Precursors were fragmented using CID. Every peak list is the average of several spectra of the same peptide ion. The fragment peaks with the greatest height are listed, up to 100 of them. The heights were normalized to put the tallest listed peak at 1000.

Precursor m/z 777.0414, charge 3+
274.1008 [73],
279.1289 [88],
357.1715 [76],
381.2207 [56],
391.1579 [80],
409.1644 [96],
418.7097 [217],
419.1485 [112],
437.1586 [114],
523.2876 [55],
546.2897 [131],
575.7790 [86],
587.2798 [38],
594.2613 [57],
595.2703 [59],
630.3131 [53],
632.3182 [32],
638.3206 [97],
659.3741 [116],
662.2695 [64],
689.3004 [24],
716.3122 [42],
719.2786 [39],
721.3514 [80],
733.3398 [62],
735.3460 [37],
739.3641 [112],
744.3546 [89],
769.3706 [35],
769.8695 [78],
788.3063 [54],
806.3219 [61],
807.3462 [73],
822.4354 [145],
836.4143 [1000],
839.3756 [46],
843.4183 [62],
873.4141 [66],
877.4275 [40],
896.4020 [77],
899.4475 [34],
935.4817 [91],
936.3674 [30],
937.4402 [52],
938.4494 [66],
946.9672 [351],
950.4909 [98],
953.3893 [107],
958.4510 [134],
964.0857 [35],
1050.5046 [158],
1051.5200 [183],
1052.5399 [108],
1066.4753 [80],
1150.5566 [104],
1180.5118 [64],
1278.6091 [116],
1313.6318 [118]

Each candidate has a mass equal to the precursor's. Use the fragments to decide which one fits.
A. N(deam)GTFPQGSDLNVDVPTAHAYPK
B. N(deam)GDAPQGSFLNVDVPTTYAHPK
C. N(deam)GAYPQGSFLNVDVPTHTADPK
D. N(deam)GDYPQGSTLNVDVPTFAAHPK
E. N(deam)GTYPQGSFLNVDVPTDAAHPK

E = N(deam)GTYPQGSFLNVDVPTDAAHPK.

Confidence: firm
Peak annotations: [(836.4143, "y8"), (946.9672, "y18++"), (418.7097, "y8++"), (1051.5200, "y10 iso1"), (1050.5046, "y10"), (437.1586, "b4"), (739.3641, "y7"), (419.1485, "b4-H2O"), (1052.5399, "y10 iso2"), (953.3893, "b9"), (638.3206, "y6"), (409.1644, "a4"), (935.4817, "y9"), (1066.4753, "b10"), (721.3514, "y7-H2O"), (274.1008, "b3"), (938.4494, "y18-NH3++"), (662.2695, "b6"), (1180.5118, "b11"), (806.3219, "b8"), (381.2207, "y3"), (523.2876, "y5"), (788.3063, "b8-H2O"), (630.3131, "internal PQGSFL"), (719.2786, "b7"), (632.3182, "y12++"), (936.3674, "b9-NH3")]